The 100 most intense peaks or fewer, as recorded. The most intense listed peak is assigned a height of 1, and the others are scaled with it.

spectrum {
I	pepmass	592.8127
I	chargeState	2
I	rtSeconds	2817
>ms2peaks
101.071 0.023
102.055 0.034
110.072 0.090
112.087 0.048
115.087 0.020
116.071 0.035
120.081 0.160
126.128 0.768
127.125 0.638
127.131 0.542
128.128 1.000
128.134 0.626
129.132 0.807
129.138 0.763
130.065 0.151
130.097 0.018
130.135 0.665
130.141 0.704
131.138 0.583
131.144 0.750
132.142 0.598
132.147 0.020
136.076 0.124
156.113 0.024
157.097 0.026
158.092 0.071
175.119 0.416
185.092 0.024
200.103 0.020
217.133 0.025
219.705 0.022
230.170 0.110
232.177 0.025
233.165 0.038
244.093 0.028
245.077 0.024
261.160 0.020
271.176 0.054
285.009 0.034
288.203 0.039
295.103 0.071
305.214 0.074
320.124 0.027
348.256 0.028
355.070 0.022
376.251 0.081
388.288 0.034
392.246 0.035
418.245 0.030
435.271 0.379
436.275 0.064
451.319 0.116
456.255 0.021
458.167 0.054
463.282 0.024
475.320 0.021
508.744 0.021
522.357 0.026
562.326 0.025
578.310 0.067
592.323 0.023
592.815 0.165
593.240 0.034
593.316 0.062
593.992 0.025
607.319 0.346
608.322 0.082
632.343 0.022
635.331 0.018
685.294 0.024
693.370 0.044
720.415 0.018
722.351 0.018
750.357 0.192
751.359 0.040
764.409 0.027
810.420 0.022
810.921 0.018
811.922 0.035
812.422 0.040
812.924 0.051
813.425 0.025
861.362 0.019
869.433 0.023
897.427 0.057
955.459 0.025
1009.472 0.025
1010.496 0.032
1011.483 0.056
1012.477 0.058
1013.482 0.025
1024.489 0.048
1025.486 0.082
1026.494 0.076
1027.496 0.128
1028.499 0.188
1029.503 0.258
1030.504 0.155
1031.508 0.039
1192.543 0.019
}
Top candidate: (+304.21)-SADGDFLR
Estimated probability: 0.99
Modified residues: a TMTpro tag on the N-terminus; Elemental formula: C45[13C]7H82N12[15N]2O17; Calculated monoisotopic mass: 1183.6158 Da; Precursor mass error: -4.2 ppm; Explained intensity: 78%; Backbone bonds with an ion: 7 of 7; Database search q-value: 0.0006; Stretches of unproven order: none
Peak assignments:
imm R-NH3: 112.087
imm F: 120.081
tag reporter: 126.128
tag reporter: 127.125
tag reporter: 127.131
tag reporter: 128.128
tag reporter: 128.134
tag reporter: 129.132
tag reporter: 129.138
tag reporter: 130.135
tag reporter: 130.141
tag reporter: 131.138
tag reporter: 131.144
tag reporter: 132.142
tag reporter: 132.147
y1-NH3: 158.092
y1: 175.119
internal ADG: 244.093
y2-NH3: 271.176
y2: 288.203
intact tag: 305.214
internal GDF: 320.124
b1: 392.246
y3-NH3: 418.245
y3: 435.271
y3 isotope: 436.275
b2: 463.282
b3: 578.310
p++: 592.815
p++ isotope: 593.316
y5: 607.319
y5 isotope: 608.322
b4: 635.331
y6: 722.351
b5: 750.357
b5 isotope: 751.359
a6: 869.433
b6: 897.427

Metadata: The specimen is from Arabidopsis thaliana. Experimental condition: material: seedlings; medium: MS solid medium. The peptides come from proteins digested with trypsin. Setup: Q Exactive HF, HCD.